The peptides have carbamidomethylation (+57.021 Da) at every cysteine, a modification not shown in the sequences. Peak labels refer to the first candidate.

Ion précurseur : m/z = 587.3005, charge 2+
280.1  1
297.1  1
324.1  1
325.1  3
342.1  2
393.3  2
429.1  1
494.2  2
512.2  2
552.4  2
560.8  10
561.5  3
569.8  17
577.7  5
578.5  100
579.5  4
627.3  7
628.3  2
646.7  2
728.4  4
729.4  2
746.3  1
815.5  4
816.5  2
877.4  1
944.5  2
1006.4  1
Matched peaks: 393.3 y3 +LEK(+4.03), 627.3 y5 +SF, 728.4 y6 +T, 815.5 y7 +S, 342.1 b3-NH3, 429.1 b4-NH3, 578.5 precursor-H2O^2, 628.3 y5 iso1, 729.4 y6 iso1, 816.5 y7 iso1
Matches:
1) QTESTSFLEK(+4.03) - high
Calculated monoisotopic mass: 1172.5863 Da; Precursor mass error: +0.1 ppm; Matched intensity: 68%; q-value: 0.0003; Protein match: Proteasome subunit alpha type-6 (PSMA6, P60900); Species: Homo sapiens; Measured neutral mass: 1172.586 Da; Order taken from the database: Q1-E3, S6-F7, L8-K10

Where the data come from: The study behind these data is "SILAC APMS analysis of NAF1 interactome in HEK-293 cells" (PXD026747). The sample was prepared from Homo sapiens. Conditions of this sample: strain: Flp-In T-REx 293; material: cells; time: 3 h induction. The protease used was trypsin. The mass spectrometer used for acquisition was LTQ Orbitrap Elite. Expect fragment mass errors of up to 0.5 m/z.